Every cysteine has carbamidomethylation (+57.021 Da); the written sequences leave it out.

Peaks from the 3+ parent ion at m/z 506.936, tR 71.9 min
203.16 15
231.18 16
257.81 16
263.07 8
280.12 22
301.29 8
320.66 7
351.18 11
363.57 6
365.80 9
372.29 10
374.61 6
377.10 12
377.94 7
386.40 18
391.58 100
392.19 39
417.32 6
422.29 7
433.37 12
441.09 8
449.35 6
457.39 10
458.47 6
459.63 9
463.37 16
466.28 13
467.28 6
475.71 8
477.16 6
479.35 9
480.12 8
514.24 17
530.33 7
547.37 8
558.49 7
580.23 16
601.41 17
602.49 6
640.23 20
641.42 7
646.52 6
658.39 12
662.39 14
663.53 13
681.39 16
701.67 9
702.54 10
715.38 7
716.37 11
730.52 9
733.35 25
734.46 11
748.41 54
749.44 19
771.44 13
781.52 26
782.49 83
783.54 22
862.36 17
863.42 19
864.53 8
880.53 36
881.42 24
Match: VGASAANSIFSPEIR (prob. 99%)
PTMs: none
Chemical formula: C66H107N19O22
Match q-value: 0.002
Protein: P110 membrane protein (p110, Q600G1)
Species: Mesomycoplasma hyopneumoniae
Order not shown by the fragments: V1-A3, S4-A6, N7-S8, E13-R15
Explained peaks: {"257.81": "y4++", "320.66": "b8-H2O++", "386.40": "b9++ or b5", "417.32": "y3", "422.29": "y7-H2O++", "457.39": "b6", "514.24": "y4", "558.49": "y10-H2O++", "601.41": "y5", "602.49": "y5 iso1", "646.52": "y12++", "658.39": "b8", "730.52": "y6-H2O", "748.41": "y6", "749.44": "y6 iso1", "771.44": "b9"}

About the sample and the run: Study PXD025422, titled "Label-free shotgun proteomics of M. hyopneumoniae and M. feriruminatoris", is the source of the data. Species in the dataset: Mesomycoplasma hyopneumoniae 232 and Mycoplasma feriruminatoris. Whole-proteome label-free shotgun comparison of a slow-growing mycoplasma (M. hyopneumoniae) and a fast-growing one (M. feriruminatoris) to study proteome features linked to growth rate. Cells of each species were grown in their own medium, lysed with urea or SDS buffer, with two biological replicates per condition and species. Conditions of this sample: strain: 232; material: cells; medium: Hayflick medium without glucose with 0.5% sodium pyruvate; time: 48 h growth. Digestion: trypsin. Note that the data were acquired on LTQ Orbitrap Velos with CID fragmentation. Fragment tolerance: 0.5 m/z.